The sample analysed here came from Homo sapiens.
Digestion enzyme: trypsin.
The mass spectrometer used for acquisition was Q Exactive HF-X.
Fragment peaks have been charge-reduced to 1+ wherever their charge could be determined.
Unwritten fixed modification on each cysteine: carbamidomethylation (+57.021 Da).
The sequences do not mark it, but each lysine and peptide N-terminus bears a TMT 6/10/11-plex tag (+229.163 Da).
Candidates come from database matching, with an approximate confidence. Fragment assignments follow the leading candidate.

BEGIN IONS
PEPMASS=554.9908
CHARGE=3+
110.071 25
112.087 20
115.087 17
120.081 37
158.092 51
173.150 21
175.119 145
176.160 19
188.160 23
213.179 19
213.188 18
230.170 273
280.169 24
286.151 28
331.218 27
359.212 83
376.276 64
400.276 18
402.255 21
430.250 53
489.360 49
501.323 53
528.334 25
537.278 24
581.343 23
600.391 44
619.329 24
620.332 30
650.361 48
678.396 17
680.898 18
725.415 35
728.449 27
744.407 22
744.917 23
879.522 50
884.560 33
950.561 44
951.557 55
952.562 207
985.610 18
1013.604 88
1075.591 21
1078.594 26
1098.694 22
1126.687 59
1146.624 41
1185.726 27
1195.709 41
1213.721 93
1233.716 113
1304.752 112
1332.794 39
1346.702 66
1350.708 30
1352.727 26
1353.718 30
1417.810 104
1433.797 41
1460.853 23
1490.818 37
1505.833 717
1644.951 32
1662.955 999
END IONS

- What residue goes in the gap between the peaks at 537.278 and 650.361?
  Subtraction gives 113.083, which matches the residue mass of leucine or isoleucine (L/I) (113.084).

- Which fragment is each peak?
  - Imm-R-NH3, 112.087
- Imm-F, 120.081
- y1-NH3, 158.092
- y1, 175.119
- whole tag, 230.170
- y3-NH3, 286.151
- a1, 331.218
- b1, 359.212
- a2, 402.255
- b2, 430.250
- y5, 537.278
- internal KEL, 600.391
- y6, 650.361
- b8++, 680.898
- b4, 884.560
- a5, 985.610
- b5, 1013.604
- a6, 1098.694
- b6, 1126.687
- a7, 1185.726
- b7-H2O, 1195.709
- b7, 1213.721
- y9, 1233.716
- y10, 1304.752
- b9, 1417.810
- parent, 1662.955

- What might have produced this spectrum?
  EAPKELSFGAR, probability 0.99

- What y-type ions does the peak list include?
  y1, y5, y6, y9 and y10.

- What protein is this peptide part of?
  Uridine 5'-monophosphate synthase (UMPS, P11172), residues 220 to 230.